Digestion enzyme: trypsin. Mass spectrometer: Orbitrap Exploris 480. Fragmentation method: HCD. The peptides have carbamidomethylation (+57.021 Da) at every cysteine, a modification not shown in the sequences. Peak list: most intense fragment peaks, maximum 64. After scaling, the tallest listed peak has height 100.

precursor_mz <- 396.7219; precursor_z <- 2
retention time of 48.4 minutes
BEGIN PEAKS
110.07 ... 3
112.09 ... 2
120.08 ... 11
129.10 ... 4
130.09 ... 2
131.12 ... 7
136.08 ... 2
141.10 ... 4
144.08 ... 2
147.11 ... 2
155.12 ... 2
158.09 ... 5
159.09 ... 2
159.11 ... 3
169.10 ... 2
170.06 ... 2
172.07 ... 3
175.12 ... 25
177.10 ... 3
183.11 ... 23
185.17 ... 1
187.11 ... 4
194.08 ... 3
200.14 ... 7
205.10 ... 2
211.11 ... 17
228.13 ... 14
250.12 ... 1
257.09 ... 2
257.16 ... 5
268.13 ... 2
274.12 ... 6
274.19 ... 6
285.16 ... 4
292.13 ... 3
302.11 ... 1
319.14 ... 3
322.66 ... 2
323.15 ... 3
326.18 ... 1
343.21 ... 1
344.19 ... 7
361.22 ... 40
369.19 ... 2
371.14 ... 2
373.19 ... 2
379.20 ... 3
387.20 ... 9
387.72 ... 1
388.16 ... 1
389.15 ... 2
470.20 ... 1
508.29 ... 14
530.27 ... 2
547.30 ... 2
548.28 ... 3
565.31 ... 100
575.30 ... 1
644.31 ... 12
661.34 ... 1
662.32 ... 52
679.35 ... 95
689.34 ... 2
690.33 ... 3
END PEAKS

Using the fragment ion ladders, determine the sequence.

The precursor sits at m/z 396.7219 with charge 2+, so the neutral mass is 791.429 Da.

y series from the C-terminal end, starting value H2O + H+ (19.018):
y1 175.12: +156.10 = R
y2 274.19: +99.07 = V
y3 361.22: +87.03 = S
y4 508.29: +147.07 = F
y5 565.31: +57.02 = G
y6 679.35: +114.04 = N
Whole peptide (MH+) minus the last y ion: 113.09 = L/I

Here is the b series, read from the N-terminus and starting from a proton (1.007):
b2 228.13: +227.12 = a gap consistent with A + R, or L/I + N, or Q + V
b3 285.16: +57.03 = G

We match the spectrum to LNGFSVR, calculated mass 791.429 Da. The steps do not tell L from I, so the letters chosen there are not shown by the ladders.

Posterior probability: 99%
Ions assigned: 175.12 is y1, 274.19 is y2, 361.22 is y3, 508.29 is y4, 565.31 is y5, 679.35 is y6, 228.13 is b2, 285.16 is b3, 158.09 is y1-NH3, 343.21 is y3-H2O, 344.19 is y3-NH3, 547.30 is y5-H2O, 548.28 is y5-NH3, 661.34 is y6-H2O, 662.32 is y6-NH3, 211.11 is b2-NH3, 268.13 is b3-NH3, 200.14 is a2, 257.16 is a3, 387.72 is prec-H2O 2+, 144.08 is internal-NG-CO, 159.11 is internal-SV-CO, 169.10 is internal-SV-H2O, 172.07 is internal-NG, 177.10 is internal-GF-CO, 187.11 is internal-SV, 205.10 is internal-GF, 274.12 is internal-GFS-H2O, 292.13 is internal-GFS, 319.14 is internal-NGF, 112.09 is imm R-NH3, 120.08 is imm F